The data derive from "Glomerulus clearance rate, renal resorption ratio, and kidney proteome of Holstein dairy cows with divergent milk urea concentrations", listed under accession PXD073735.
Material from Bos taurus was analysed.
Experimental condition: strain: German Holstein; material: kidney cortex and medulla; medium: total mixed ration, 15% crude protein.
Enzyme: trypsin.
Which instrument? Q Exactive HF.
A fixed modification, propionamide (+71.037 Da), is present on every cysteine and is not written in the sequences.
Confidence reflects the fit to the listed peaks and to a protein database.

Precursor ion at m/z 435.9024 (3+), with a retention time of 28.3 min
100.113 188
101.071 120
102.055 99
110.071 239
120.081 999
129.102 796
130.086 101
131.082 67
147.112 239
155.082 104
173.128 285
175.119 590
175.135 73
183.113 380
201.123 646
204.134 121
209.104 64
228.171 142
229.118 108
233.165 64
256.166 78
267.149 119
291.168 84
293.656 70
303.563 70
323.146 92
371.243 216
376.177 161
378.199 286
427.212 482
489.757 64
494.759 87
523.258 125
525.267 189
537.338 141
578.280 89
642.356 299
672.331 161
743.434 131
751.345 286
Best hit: EVVKVPMM(+15.99)QTK (strong, 90%); EVVKVPM(+15.99)MQTK (very weak, 5%)
Molecular formula: C56H100N14O17S2
Monoisotopic mass: 1304.6832 Da
Mass error: +1.6 ppm
Matched intensity: 33%
Cleavages seen: 5 of 10
Protein: Serpin family D member 1 (SERPIND1, F6R4P6)
Organism: Bos taurus
Residues whose order the peaks leave open: E1-V2, K4-V5, P6-M7, M8-T10
Fragment annotation, assuming the first: {"129.102": "y1-H2O", "201.123": "a2", "751.345": "y6", "147.112": "y1", "376.177": "y6(2+)", "537.338": "b5-H2O", "523.258": "y4", "101.071": "Q immonium", "229.118": "b2", "130.086": "y1-NH3", "102.055": "a1", "489.757": "y8(2+)"}